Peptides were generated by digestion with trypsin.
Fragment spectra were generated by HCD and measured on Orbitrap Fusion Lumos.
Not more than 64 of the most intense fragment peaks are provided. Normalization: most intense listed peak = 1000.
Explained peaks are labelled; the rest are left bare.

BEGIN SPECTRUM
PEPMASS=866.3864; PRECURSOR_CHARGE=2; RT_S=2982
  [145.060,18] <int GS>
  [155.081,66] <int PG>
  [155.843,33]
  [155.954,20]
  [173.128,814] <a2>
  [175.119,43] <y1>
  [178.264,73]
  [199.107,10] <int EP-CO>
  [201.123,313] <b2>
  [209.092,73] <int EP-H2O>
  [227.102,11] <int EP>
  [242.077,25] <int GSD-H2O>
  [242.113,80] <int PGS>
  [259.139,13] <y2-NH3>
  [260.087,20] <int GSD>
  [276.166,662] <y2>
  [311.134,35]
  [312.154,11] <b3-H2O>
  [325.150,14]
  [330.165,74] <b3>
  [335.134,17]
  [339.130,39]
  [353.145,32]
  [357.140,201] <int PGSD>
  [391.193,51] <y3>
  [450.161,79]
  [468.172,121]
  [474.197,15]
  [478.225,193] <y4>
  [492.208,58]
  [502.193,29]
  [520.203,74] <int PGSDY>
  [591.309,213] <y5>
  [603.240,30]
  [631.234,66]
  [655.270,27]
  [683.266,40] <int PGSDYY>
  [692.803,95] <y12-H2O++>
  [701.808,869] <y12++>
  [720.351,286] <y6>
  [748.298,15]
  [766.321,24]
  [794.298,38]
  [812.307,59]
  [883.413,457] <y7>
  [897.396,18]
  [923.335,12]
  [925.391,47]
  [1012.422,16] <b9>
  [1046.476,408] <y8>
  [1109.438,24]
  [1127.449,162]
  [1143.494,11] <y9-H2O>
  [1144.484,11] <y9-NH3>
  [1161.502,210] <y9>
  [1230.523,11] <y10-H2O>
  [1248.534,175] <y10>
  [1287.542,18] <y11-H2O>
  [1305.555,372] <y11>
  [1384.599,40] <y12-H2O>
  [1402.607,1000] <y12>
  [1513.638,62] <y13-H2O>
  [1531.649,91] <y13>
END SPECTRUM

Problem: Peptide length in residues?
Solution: The peptide has 15 residues.

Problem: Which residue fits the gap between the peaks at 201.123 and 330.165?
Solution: Gap of 129.042 observed, consistent with residue mass 129.043 for glutamate (E).

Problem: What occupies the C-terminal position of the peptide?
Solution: R = arginine.

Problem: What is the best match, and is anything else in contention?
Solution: SIEPGSDYYELSDTR
Confidence: 0.99
Alternative assignments: nothing close

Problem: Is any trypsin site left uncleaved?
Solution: Count: 0.

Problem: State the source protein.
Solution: Microtubule-associated protein (MAP2, A0A8I5R684, Papio anubis), residues 667 to 681.

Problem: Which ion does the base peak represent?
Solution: You are looking at y12 at m/z 1402.607, which corresponds to the last 12 residues (PGSDYYELSDTR), charge 1+.

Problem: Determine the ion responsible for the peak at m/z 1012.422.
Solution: m/z 1012.422 = b9; the first 9 residues (SIEPGSDYY), charge 1+.